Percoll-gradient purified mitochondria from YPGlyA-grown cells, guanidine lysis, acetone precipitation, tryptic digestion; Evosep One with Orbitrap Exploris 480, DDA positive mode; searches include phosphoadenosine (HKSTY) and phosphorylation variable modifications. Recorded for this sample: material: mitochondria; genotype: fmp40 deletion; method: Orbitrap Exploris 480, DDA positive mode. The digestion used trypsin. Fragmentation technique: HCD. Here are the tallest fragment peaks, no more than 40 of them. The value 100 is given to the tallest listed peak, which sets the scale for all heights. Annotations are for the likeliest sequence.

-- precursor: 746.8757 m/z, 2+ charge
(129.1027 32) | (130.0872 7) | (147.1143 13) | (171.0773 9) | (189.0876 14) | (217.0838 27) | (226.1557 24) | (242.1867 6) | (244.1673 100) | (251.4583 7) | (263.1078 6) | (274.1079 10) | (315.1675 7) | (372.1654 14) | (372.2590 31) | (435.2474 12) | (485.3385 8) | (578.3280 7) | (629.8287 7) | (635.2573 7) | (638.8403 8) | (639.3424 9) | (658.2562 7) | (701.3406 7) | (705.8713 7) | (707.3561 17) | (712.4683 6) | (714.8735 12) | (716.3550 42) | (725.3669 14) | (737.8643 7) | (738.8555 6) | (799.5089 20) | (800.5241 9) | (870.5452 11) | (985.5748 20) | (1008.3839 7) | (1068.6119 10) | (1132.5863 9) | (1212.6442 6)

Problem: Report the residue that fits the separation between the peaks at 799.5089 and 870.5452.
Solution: Gap 71.0363: alanine (A), residue mass 71.0371.

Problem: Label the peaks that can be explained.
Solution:
- y1 +K, 147.1143
- y2 +P, 244.1673
- y3 +K, 372.2590
- y4 +L, 485.3385
- y6 +NI, 712.4683
- y7 +S, 799.5089
- y8 +A, 870.5452
- y9 +D, 985.5748
- y10 +M[Oxidation], 1132.5863
- y12++ +GS, 638.8403
- b2 +TD, 217.0838
- b3 +G, 274.1079
- b10, 1008.3839
- y1-H2O, 129.1027
- y1-NH3, 130.0872
- y2-H2O, 226.1557
- y10-CH4SO, 1068.6119
- y12-H2O++, 629.8287
- a2, 189.0876
- p-CH4SO++, 714.8735
- p-H2O++, 737.8643
- int LK, 242.1867
- int SNI, 315.1675
- y12++ isotope, 639.3424

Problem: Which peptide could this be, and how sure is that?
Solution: TDGSM[Oxidation]DASNILKPK - 0.99

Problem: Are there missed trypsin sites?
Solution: No missed cleavages.

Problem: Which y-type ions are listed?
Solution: y1, y2, y3, y4, y6, y7, y8, y9, y10 and y12.